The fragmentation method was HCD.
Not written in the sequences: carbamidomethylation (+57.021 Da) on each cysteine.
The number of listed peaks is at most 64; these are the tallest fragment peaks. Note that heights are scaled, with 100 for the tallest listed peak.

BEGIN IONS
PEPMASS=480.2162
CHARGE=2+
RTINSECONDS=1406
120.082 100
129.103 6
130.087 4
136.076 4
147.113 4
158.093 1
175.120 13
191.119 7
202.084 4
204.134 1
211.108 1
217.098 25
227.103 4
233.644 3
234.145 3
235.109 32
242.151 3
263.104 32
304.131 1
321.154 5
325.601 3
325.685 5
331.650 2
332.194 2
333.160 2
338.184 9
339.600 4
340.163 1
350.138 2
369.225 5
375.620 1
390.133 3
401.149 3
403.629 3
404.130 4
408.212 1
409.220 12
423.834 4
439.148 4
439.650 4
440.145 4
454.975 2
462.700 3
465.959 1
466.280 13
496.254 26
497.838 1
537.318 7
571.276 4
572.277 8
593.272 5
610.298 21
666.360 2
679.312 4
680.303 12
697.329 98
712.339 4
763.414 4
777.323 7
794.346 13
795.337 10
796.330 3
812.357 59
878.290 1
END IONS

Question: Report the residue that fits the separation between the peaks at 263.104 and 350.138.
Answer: The gap amounts to 87.034; the matching residue is serine (S) at residue mass 87.032.

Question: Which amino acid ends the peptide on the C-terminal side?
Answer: Arginine, R.

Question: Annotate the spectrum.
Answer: 175.12 (y(1) +R); 338.18 (y(2) +Y); 409.22 (y(3) +A); 496.25 (y(4) +S); 610.30 (y(5) +N); 697.33 (y(6) +S); 812.36 (y(7) +D); 263.10 (b(2) +FD); 350.14 (b(3) +S); 158.09 (y(1)-NH3); 321.15 (y(2)-NH3); 593.27 (y(5)-NH3); 679.31 (y(6)-H2O); 680.30 (y(6)-NH3); 340.16 (y(6)-H2O++); 794.35 (y(7)-H2O); 795.34 (y(7)-NH3); 235.11 (a(2)); 202.08 (internal SN); 120.08 (Imm-F); 136.08 (Imm-Y)

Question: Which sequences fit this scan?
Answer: FDSNSAYR
Estimated confidence: 99%
Not ruled out: none

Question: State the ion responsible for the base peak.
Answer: The identity of the m/z 120.082 peak is Imm-F: the immonium ion of phenylalanine.

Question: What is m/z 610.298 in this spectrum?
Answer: The peak at m/z 610.298 is y(5): the last 5 residues (NSAYR), charge 1+.